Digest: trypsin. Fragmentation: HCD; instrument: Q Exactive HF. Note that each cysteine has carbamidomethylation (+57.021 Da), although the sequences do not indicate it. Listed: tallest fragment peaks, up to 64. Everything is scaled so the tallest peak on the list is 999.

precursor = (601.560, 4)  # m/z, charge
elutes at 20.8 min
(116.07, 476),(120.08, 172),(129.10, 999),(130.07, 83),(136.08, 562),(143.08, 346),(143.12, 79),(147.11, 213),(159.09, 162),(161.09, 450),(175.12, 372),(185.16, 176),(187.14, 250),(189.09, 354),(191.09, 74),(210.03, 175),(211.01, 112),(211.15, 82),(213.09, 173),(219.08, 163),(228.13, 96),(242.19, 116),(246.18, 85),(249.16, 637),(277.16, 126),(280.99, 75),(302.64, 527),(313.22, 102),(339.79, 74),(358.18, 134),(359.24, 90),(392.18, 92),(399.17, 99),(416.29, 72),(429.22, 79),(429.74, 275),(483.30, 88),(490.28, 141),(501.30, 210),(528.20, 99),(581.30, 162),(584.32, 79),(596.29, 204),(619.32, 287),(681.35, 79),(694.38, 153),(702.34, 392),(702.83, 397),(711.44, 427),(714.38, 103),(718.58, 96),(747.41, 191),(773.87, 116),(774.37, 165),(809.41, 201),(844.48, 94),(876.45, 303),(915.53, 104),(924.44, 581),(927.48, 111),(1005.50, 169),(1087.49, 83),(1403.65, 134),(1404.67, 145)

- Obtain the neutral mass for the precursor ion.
  Computed: 2402.211 Da. Method: (m/z − 1.00728) × 4.

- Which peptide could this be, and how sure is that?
  STIKAPLM(ox)AAPDWEEKEMALR (99%)

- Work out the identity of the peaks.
  161.09 a2 | 711.44 b7 | 702.83 y11++ iso1 | 702.34 y11++ | 175.12 y1 | 189.09 b2 | 876.45 y7 | 619.32 y5 | 429.74 b8++ | 501.30 b5 | 596.29 y9++ | 747.41 y6 | 1005.50 y8 | 159.09 immonium W | 490.28 y4 | 1403.65 y11 | 313.22 int. IKA | 399.17 int. PDW | 359.24 y3 | 483.30 b5-H2O

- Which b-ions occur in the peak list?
  b2, b5, b7 and b8.

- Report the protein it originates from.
  Uncharacterized protein (LOC100827723, I1IQE0), residues 151 to 171.

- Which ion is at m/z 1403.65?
  The peak at m/z 1403.65 is the ion y11, which here means the last 11 residues (PDWEEKEMALR), charge 1+.

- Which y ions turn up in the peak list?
  y1, y3, y4, y5, y6, y7, y8, y9 and y11.